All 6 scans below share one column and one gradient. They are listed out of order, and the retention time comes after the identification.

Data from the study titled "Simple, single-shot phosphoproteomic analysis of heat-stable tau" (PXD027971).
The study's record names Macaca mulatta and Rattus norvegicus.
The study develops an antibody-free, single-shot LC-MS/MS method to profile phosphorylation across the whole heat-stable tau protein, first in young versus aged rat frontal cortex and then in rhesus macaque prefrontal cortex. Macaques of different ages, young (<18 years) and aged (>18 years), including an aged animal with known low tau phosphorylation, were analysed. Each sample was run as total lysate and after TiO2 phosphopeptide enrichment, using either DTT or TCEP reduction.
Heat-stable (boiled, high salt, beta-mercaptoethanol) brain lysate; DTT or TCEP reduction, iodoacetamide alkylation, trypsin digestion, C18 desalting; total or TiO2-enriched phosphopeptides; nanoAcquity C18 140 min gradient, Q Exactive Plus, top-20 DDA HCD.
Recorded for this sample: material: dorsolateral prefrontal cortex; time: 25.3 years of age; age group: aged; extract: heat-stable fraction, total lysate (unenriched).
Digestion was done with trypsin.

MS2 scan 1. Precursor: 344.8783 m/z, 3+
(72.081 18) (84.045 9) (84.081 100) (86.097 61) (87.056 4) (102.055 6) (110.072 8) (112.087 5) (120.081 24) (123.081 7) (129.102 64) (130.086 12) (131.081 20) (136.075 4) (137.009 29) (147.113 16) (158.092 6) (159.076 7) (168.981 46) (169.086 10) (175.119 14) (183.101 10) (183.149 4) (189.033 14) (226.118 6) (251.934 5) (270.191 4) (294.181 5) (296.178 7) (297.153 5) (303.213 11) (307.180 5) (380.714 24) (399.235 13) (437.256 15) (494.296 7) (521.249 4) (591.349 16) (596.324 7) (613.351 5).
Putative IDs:
#1 KNAKPLSFK	confident
Peaks accounted for:
m/z 84.081: Imm-K-NH3
m/z 86.097: Imm-L/I
m/z 87.056: Imm-N
m/z 120.081: Imm-F
m/z 129.102: y(1)-H2O
m/z 130.086: y(1)-NH3
m/z 147.113: y(1)
m/z 226.118: b(2)-NH3
m/z 294.181: y(2)
m/z 296.178: y(5)++
m/z 297.153: b(3)-NH3
m/z 494.296: y(4)
m/z 591.349: y(5)
Eluted at 64.3 min

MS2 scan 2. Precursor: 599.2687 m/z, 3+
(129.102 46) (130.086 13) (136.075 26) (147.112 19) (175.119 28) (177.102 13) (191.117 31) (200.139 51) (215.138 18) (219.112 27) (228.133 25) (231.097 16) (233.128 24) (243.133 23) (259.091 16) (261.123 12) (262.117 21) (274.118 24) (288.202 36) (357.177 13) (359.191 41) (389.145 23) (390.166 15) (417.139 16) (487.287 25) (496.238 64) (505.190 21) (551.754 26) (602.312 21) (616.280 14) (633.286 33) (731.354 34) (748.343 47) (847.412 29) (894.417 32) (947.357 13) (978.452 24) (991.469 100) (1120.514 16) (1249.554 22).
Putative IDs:
#1 DGFNIEEPYEDKPDK	probable
Peaks accounted for:
m/z 129.102: y(1)-H2O
m/z 130.086: y(1)-NH3
m/z 136.075: Imm-Y
m/z 147.112: y(1)
m/z 200.139: int NI-CO
m/z 215.138: int IE-CO
m/z 228.133: int NI
m/z 231.097: int EE-CO
m/z 233.128: int PY-CO
m/z 243.133: int IE
m/z 259.091: int EE
m/z 261.123: int PY
m/z 262.117: int FN
m/z 357.177: y(6)-H2O++
m/z 359.191: y(3)
m/z 390.166: int EPY
m/z 417.139: b(4)-NH3
m/z 487.287: y(4)
m/z 496.238: y(8)++
m/z 505.190: int PYED
m/z 551.754: y(9)-H2O++
m/z 602.312: y(5)
m/z 616.280: y(10)-H2O++
m/z 633.286: int PYEDK
m/z 731.354: y(6)
m/z 894.417: y(7)
m/z 991.469: y(8)
m/z 1120.514: y(9)
m/z 1249.554: y(10)
Eluted at 92.2 min

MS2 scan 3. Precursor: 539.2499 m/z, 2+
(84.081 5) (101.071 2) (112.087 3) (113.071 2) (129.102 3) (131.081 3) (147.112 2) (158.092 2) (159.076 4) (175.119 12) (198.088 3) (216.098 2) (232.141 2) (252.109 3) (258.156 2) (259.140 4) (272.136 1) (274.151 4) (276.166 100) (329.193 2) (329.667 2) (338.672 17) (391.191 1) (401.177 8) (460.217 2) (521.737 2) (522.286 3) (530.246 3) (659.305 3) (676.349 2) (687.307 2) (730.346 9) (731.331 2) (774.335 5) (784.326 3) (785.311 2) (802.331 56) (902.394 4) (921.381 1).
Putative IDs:
#1 ASGADERDTR	confident
Peaks accounted for:
m/z 112.087: Imm-R-NH3
m/z 131.081: a(2)
m/z 158.092: y(1)-NH3
m/z 159.076: b(2)
m/z 175.119: y(1)
m/z 198.088: b(3)-H2O
m/z 216.098: b(3)
m/z 258.156: y(2)-H2O
m/z 259.140: y(2)-NH3
m/z 272.136: int RD
m/z 276.166: y(2)
m/z 329.667: y(5)-H2O++
m/z 338.672: y(5)++
m/z 391.191: y(3)
m/z 401.177: int DER
m/z 460.217: y(8)++
m/z 530.246: p-H2O++
m/z 659.305: y(5)-NH3
m/z 687.307: b(7)
m/z 774.335: y(6)-NH3
m/z 784.326: b(8)-H2O
m/z 785.311: b(8)-NH3
m/z 802.331: b(8)
m/z 902.394: y(8)-NH3
Eluted at 16.2 min

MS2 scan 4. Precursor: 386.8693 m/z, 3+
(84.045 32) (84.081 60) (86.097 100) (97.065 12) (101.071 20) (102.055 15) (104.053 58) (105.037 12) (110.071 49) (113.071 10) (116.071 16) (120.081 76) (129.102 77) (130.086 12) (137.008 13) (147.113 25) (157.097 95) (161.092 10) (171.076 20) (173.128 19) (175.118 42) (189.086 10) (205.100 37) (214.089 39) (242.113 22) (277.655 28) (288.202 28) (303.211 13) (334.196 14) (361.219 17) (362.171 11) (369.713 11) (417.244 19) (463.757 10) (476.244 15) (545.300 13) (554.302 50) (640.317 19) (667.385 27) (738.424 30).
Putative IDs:
#1 TMSTALHELR	confident
Peaks accounted for:
m/z 84.045: Imm-E-H2O
m/z 86.097: Imm-L/I
m/z 102.055: Imm-E
m/z 104.053: Imm-M
m/z 110.071: Imm-H
m/z 161.092: int ST-CO
m/z 171.076: int ST-H2O
m/z 175.118: y(1)
m/z 189.086: int ST
m/z 205.100: a(2)
m/z 277.655: y(4)++
m/z 288.202: y(2)
m/z 334.196: y(5)++
m/z 369.713: y(6)++
m/z 417.244: y(3)
m/z 463.757: y(8)++
m/z 554.302: y(4)
m/z 667.385: y(5)
m/z 738.424: y(6)
Eluted at 78.7 min

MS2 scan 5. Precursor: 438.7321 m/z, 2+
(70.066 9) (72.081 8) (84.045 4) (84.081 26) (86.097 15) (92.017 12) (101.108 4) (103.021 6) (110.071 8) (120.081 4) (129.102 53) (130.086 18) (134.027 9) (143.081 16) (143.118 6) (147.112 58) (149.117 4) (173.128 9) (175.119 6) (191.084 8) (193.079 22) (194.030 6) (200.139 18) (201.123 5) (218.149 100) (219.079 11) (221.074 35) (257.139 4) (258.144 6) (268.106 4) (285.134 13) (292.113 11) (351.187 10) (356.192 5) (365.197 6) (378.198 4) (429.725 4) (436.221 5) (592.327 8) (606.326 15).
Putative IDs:
#1 FHTISGSK	confident
Peaks accounted for:
m/z 84.081: Imm-K-NH3
m/z 86.097: Imm-L/I
m/z 101.108: Imm-K
m/z 110.071: Imm-H
m/z 120.081: Imm-F
m/z 129.102: y(1)-H2O
m/z 130.086: y(1)-NH3
m/z 147.112: y(1)
m/z 257.139: a(2)
m/z 258.144: int ISG
m/z 285.134: b(2)
m/z 356.192: y(7)-H2O++
m/z 365.197: y(7)++
m/z 378.198: y(4)
m/z 429.725: p-H2O++
m/z 592.327: y(6)
Eluted at 34.0 min

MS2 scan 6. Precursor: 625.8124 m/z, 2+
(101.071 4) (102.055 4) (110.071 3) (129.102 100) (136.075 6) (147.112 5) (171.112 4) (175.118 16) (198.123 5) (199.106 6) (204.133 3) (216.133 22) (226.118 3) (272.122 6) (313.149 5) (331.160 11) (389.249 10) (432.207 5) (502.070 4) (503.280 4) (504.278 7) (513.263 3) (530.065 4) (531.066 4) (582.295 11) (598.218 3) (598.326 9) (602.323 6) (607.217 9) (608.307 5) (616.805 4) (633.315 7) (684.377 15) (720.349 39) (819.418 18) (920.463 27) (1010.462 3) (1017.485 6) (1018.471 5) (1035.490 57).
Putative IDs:
#1 SKDTVSEDTIR	confident
Peaks accounted for:
m/z 102.055: Imm-E
m/z 175.118: y(1)
m/z 198.123: b(2)-H2O
m/z 199.106: b(2)-NH3
m/z 216.133: b(2)
m/z 313.149: b(3)-H2O
m/z 331.160: b(3)
m/z 389.249: y(3)
m/z 432.207: b(4)
m/z 504.278: y(4)
m/z 513.263: b(5)-H2O
m/z 582.295: y(10)++
m/z 616.805: p-H2O++
m/z 633.315: y(5)
m/z 720.349: y(6)
m/z 819.418: y(7)
m/z 920.463: y(8)
m/z 1017.485: y(9)-H2O
m/z 1018.471: y(9)-NH3
m/z 1035.490: y(9)
Eluted at 40.3 min